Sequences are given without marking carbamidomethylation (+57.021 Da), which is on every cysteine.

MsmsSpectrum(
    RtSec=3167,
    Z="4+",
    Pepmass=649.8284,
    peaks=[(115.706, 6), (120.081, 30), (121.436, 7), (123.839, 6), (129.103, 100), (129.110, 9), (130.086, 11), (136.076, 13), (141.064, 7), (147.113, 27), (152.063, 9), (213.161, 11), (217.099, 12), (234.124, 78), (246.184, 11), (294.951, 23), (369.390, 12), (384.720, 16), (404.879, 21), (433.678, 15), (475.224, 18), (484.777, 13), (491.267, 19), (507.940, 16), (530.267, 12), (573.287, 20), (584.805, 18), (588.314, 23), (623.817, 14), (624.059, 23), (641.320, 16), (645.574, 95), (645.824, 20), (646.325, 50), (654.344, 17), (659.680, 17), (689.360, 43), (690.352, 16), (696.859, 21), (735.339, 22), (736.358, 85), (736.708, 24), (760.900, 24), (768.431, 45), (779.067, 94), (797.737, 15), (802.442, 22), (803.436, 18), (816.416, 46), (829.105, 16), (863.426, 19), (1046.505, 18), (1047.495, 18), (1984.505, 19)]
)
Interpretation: NFKDDQSIQKSVETIKEDMNVK
Confidence: 99%
Alternatives: nothing close
Modifications: none
Calculated mass: 2595.2850 Da
Error: -0.2 ppm
Source protein: Interferon gamma (IFNG, P01579)
Location: 82-103
Precursor neutral mass: 2595.284 Da
Residues the ladder does not order: N1-F2, Q6-Q9, V12-I15, E17-D18, M19-N20
Interpreted peaks: y1-H2O at 129.103; precursor-NH3^4 at 645.574; y20^3 at 779.067; y19^3 at 736.358; a2 at 234.124; b11^2 at 646.325; y14-NH3^2 at 816.416; F immonium at 120.081; y1 at 147.113; y13^2 at 760.900; y6 at 735.339; y12^2 at 696.859; precursor-NH3^4 M+1 at 645.824; y4 at 491.267; y7 at 863.426; y17^3 at 659.680; y2 at 246.184; y1-NH3 at 130.086

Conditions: Species: Homo sapiens. Proteins were proteolysed with trypsin. For these spectra the fragmentation method was HCD.